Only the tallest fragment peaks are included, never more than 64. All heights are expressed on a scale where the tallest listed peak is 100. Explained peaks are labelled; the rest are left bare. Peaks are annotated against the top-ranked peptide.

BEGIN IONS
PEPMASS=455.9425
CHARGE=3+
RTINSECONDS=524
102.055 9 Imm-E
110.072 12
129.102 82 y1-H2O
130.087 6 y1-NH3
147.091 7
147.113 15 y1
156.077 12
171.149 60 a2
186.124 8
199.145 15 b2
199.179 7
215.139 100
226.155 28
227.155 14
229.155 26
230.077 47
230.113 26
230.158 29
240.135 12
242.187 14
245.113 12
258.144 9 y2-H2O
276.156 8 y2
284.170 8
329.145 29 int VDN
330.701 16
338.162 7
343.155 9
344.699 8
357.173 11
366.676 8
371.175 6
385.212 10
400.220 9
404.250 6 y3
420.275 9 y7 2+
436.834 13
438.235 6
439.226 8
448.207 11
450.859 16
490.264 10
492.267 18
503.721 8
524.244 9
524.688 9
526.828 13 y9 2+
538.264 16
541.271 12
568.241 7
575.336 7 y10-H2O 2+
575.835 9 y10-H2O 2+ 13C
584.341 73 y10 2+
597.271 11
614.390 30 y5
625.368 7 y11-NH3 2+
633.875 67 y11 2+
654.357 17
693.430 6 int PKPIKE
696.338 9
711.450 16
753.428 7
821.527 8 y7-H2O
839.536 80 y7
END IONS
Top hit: VVDNVPKPIKEK [99%]
Modifications: none | Formula: C62H108N16O18 | Calculated mass: 1364.8028 Da | Precursor error: +2.1 ppm | Neutral mass: 1364.806 Da | Peptide ends: one end was not made by the enzyme | Residues the ladder does not order: N4-V5, P6-K7, P8-I9

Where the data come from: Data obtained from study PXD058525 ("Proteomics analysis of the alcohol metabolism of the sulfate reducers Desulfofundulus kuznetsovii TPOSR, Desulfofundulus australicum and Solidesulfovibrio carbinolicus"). The sample: organism: Desulfofundulus kuznetsovii; strain: TPOSR; material: cells; genotype: wild type; treatment: electron donor: lactate (control); dose: 20 mM; time: mid-exponential phase; setting: 55 °C. Protease for the digest: trypsin. Setup: Orbitrap Exploris 480, HCD.